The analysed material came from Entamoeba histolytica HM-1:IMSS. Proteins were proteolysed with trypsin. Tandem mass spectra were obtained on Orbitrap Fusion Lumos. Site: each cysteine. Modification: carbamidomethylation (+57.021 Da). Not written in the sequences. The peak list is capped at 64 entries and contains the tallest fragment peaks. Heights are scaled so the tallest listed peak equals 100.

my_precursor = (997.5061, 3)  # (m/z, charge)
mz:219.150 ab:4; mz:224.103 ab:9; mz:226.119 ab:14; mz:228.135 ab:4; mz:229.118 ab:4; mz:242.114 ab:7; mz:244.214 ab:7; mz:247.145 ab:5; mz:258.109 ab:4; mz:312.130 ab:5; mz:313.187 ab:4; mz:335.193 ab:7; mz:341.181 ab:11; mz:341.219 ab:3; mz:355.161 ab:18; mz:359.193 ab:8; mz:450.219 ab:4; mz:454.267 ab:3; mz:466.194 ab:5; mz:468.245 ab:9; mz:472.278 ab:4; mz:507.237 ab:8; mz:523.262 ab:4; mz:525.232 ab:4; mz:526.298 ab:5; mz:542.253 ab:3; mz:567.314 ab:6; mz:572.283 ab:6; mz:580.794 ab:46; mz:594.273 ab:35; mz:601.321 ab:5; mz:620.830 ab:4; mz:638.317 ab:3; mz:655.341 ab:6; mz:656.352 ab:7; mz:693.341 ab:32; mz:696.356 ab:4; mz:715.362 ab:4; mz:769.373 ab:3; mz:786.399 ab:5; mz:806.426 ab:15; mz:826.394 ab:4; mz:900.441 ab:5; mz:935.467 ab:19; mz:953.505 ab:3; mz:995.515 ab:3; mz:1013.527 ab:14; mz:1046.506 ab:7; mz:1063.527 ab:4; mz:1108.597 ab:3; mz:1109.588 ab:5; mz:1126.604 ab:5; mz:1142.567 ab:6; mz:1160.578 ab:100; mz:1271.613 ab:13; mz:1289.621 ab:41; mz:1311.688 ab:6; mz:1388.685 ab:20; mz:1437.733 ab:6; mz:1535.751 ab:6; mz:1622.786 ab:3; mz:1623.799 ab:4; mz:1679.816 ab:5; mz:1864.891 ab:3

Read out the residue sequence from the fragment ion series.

The precursor at m/z 997.5061 with charge 3+ has a neutral mass of 2989.496 Da.

Beginning at water plus a proton (19.018), read the y ions from the C-terminus:
y 335.193: +316.175 = an unresolved gap
y 450.219: +115.026 = D
y 507.237: +57.018 = G
y 594.273: +87.036 = S
y 693.341: +99.068 = V
y 806.426: +113.085 = L/I
y 935.467: +129.041 = E
y 1063.527: +128.060 = Q
y 1160.578: +97.051 = P
y 1289.621: +129.043 = E
y 1388.685: +99.064 = V
y 1535.751: +147.066 = F
y 1622.786: +87.035 = S
y 1679.816: +57.030 = G
y 1864.891: +185.075 = perhaps A + N, or G + Q (order unknown)
What is left from the last y ion to MH+: 1125.61 = an unresolved gap

b series, N-terminal residue first, counted from a proton (1.007):
b 359.193: +358.186 = an unresolved gap
b 472.278: +113.085 = L/I
b 601.321: +129.043 = E
b 715.362: +114.041 = N
b 786.399: +71.037 = A
b 900.441: +114.042 = N
b 1013.527: +113.086 = L/I
b 1126.604: +113.077 = L/I
b 1311.688: +185.084 = perhaps A + N, or G + Q (order unknown)

Sequence with mass gaps: <gap 358.186>LENANLL<gap 185.084>GSFVEPQELVSGD<gap 316.175>. L is written for L/I.

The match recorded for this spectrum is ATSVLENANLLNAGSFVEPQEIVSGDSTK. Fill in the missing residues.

ATSV weighs 358.185, for the gap of 358.186.
NA weighs 185.080, for the gap of 185.084.
STK weighs 316.175, for the gap of 316.175.
Calculated mass 2989.488 Da; observed 2989.496 Da.

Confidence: confident, 99%
Fragment matches: {"y(3)": 335.193, "y(4)": 450.219, "y(5)": 507.237, "y(6)": 594.273, "y(7)": 693.341, "y(8)": 806.426, "y(9)": 935.467, "y(10)": 1063.527, "y(11)": 1160.578, "y(11)^2": 580.794, "y(12)": 1289.621, "y(13)": 1388.685, "y(14)": 1535.751, "y(15)": 1622.786, "y(16)": 1679.816, "y(18)": 1864.891, "b(4)": 359.193, "b(5)": 472.278, "b(6)": 601.321, "b(7)": 715.362, "b(8)": 786.399, "b(9)": 900.441, "b(10)": 1013.527, "b(11)": 1126.604, "b(13)": 1311.688, "y(10)-17": 1046.506, "y(10)-18^2": 523.262, "y(11)-18": 1142.567, "y(11)-17^2": 572.283, "y(12)-18": 1271.613, "b(3)-18": 242.114, "b(4)-18": 341.181, "b(5)-18": 454.267, "b(8)-17": 769.373, "b(10)-18": 995.515, "b(11)-18": 1108.597, "b(11)-17": 1109.588, "b(15)-18": 1437.733, "int. FV-28": 219.150, "int. PQ": 226.119, "int. NL": 228.135, "int. VE": 229.118, "int. FV": 247.145, "int. QE": 258.109, "int. NLL": 341.219, "int. EPQ": 355.161, "int. PQEI": 468.245, "int. PQEIV": 567.314, "y(15) isotope": 1623.799}